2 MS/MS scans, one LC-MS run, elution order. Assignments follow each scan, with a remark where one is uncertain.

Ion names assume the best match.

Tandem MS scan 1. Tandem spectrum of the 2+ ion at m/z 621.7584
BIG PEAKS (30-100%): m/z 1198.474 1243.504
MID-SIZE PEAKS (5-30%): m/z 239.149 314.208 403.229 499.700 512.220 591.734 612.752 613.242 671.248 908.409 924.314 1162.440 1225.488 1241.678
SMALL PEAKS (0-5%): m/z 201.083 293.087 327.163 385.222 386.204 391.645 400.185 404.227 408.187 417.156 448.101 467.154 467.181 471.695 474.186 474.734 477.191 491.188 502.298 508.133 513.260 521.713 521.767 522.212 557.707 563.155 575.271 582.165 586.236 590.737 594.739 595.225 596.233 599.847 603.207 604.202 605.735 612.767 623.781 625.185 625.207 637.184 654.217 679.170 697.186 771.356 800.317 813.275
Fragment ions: no ion series assigned
Suggested sequence: unknown

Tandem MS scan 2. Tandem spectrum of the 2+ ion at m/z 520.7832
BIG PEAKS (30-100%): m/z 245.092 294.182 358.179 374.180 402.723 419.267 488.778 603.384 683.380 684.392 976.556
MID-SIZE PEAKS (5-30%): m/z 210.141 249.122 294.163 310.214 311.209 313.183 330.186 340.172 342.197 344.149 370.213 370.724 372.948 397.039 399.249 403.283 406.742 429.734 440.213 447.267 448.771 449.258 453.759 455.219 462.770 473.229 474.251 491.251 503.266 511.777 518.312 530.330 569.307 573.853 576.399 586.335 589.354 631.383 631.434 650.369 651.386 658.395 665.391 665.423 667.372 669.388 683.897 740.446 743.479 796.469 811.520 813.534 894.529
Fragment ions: no ion series assigned
Suggested sequence: unassigned

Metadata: The analysed material came from Saccharomyces cerevisiae. Label-free proteomics of vacuoles isolated from wild-type and vps35Δ (retromer-deficient) Saccharomyces cerevisiae BY4741 cells harvested at stationary phase. The aim is to identify retromer cargoes that accumulate on vacuoles when retromer fails and that promote vacuolar membrane curvature linked to lipid droplet degradation. The sample: strain: BY4741; material: isolated vacuoles; genotype: wild type; time: stationary phase. Proteolysis: trypsin.